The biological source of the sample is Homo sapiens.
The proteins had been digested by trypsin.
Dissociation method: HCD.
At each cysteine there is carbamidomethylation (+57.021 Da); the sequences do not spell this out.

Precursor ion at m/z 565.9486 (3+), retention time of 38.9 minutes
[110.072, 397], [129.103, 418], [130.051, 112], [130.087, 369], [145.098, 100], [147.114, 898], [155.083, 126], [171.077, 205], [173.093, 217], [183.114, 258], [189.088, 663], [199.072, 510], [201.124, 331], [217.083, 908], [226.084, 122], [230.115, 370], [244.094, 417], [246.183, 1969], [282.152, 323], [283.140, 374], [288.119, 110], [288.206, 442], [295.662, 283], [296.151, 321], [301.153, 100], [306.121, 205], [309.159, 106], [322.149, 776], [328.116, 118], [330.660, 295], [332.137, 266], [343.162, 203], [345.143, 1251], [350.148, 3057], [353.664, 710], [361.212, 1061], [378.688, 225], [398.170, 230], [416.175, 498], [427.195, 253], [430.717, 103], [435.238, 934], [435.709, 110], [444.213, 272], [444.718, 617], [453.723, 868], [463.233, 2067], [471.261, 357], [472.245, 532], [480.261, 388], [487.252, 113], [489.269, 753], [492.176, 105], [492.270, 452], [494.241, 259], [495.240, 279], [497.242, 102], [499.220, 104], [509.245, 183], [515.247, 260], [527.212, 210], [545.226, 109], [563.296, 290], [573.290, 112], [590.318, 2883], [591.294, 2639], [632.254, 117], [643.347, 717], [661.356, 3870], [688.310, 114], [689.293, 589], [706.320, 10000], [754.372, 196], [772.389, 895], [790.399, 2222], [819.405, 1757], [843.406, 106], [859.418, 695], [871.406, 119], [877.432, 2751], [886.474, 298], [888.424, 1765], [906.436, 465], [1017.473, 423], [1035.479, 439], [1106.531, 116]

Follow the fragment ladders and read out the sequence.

The neutral mass is 1694.824 Da for the 3+ precursor at m/z 565.9486.

Stepping through the y ions from the C-terminus, beginning from water plus a proton (19.018):
y1 147.114: +128.096 = K
y2 246.183: +99.069 = V
y3 361.212: +115.029 = D
y4 489.269: +128.057 = Q
y5 590.318: +101.049 = T
y6 661.356: +71.038 = A
y7 790.399: +129.043 = E
y8 877.432: +87.033 = S
Subtracting the last y ion from MH+: 818.40 = an unassigned stretch

The b-ion series, read from the N-terminus, with a start of 1.007 (one proton):
b(n) 350.148: +349.141 = a gap that may be W + Y (this step gives no order)
b(n) 463.233: +113.085 = L/I
b(n) 591.294: +128.061 = Q
b(n) 706.320: +115.026 = D
b(n) 819.405: +113.085 = L/I
b(n) 906.436: +87.031 = S
b(n) 1035.479: +129.043 = E

So far the sequence reads (349.141 Da)LQDLSEATQDVK, with masses in place of the unread parts. Each L may be isoleucine.

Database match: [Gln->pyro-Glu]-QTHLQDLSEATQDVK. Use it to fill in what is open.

[Gln->pyro-Glu]-QTH accounts for the 349.141 gap (calc. 349.139).
The peptide's calculated mass is 1694.811 Da.

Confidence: almost certain
Fragment ions: y1+ = 147.114, y2+ = 246.183, y3+ = 361.212, y4+ = 489.269, y5+ = 590.318, y5++ = 295.662, y6+ = 661.356, y7+ = 790.399, y8+ = 877.432, b3+ = 350.148, b4+ = 463.233, b5+ = 591.294, b5++ = 296.151, b6+ = 706.320, b6++ = 353.664, b7+ = 819.405, b8+ = 906.436, b8++ = 453.723, b9+ = 1035.479, y1-H2O+ = 129.103, y1-NH3+ = 130.087, y4-H2O+ = 471.261, y4-NH3+ = 472.245, y5-NH3+ = 573.290, y6-H2O+ = 643.347, y7-H2O+ = 772.389, y8-H2O+ = 859.418, y9-NH3++ = 487.252, b3-H2O+ = 332.137, b6-H2O+ = 688.310, b6-NH3+ = 689.293, b8-H2O+ = 888.424, b8-H2O++ = 444.718, b9-H2O+ = 1017.473, a3+ = 322.149, a4+ = 435.238, a5+ = 563.296, internal-AT-CO = 145.098, internal-AT-H2O = 155.083, internal-AT = 173.093, internal-LS-H2O = 183.114, internal-SE-CO = 189.088, internal-SE-H2O = 199.072, internal-LS = 201.124, internal-SE = 217.083, internal-TQ = 230.115, internal-QD = 244.094, internal-ATQ-H2O = 283.140, internal-SEA = 288.119, internal-ATQ = 301.153, internal-QDV = 343.162, internal-TQD = 345.143, internal-QDLS = 444.213, internal-THLQ = 480.261, internal-HLQD = 494.241, immonium H = 110.072